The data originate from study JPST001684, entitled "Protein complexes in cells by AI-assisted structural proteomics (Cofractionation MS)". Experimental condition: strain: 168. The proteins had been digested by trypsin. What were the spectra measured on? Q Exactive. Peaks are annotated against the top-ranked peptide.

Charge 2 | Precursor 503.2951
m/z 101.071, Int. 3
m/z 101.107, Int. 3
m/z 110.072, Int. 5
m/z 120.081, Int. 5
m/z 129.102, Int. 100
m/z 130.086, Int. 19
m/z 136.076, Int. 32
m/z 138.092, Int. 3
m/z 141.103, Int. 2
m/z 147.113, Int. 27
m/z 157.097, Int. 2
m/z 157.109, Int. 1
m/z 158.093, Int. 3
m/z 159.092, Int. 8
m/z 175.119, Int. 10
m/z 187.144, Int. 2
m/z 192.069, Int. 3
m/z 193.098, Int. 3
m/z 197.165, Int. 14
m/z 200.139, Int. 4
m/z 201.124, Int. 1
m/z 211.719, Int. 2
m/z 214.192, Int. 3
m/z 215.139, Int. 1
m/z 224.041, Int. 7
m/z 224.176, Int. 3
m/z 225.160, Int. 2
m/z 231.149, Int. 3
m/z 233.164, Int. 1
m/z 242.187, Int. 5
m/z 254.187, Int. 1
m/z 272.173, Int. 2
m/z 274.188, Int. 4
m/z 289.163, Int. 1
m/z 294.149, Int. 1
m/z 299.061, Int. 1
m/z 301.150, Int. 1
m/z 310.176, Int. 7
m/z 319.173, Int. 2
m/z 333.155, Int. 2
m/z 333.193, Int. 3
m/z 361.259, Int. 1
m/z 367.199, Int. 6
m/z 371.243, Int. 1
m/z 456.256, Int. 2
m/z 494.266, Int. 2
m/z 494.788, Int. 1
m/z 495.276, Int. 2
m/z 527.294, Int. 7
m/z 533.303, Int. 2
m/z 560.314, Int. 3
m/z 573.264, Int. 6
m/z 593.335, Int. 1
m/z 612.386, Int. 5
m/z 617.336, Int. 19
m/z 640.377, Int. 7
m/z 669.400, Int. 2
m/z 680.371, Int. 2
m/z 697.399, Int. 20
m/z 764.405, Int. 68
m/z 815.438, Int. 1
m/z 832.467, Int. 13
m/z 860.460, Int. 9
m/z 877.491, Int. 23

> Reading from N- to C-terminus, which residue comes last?
R, arginine.

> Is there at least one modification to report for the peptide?
No modifications to list.

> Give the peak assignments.
764.405 (y8+), 877.491 (y9+), 617.336 (y7+), 175.119 (y1+), 860.460 (y9-NH3+), 120.081 (imm(F)), 242.187 (b2+), 101.107 (a1+), 214.192 (a2+), 224.176 (b2-H2O+), 560.314 (y6+), 158.093 (y1-NH3+), 225.160 (b2-NH3+), 333.155 (internal-FGGA), 319.173 (y3+), 361.259 (a3+), 157.109 (y1-H2O+), 494.788 (prec-NH3++), 371.243 (b3-H2O+)

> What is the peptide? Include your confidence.
KIFGGALGSR 0.99

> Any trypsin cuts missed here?
Cleavage did not occur after K1; the total is 1.

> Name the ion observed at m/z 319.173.
What appears at m/z 319.173 is y3+, namely the last 3 residues (GSR), charge 1+.

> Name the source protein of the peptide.
Probable L-serine dehydratase, alpha chain (sdaAA, O34607), residues 285 to 294.